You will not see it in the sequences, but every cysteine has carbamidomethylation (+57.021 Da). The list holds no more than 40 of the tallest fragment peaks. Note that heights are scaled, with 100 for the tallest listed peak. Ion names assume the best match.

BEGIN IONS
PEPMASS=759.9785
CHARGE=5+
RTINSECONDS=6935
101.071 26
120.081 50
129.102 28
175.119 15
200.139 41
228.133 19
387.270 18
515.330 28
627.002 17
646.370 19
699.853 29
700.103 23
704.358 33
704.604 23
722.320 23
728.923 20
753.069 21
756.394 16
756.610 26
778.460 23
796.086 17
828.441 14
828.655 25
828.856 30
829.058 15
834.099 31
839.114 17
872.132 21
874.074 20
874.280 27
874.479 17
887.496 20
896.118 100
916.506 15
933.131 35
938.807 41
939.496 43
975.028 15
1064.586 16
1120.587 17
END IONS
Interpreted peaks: y1 (175.119), y3 (387.270), y4 (515.330), y5 (646.370), y8 (916.506), y16²⁺ (939.496), y17²⁺ (975.028), y20²⁺ (1120.587), b13²⁺ (722.320), imm. Q (101.071), imm. F (120.081)
Best candidate: GKQQEEENEGSNILSGFAPEFLKEAFGVNMQIVR
Match confidence: 0.90
Mods: none
Monoisotopic mass: 3794.8574 Da
Error: -0.3 ppm
Explained intensity: 26%
Bond coverage: 9 of 33
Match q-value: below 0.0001
Observed mass: 3794.856 Da

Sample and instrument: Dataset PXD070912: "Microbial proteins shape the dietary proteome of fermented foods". Conditions of this sample: material: tempeh; extract: SDS lysate, S-Trap tryptic peptides. The enzyme used for digestion was trypsin. Precursors were fragmented using HCD; instrument: Orbitrap Exploris 480.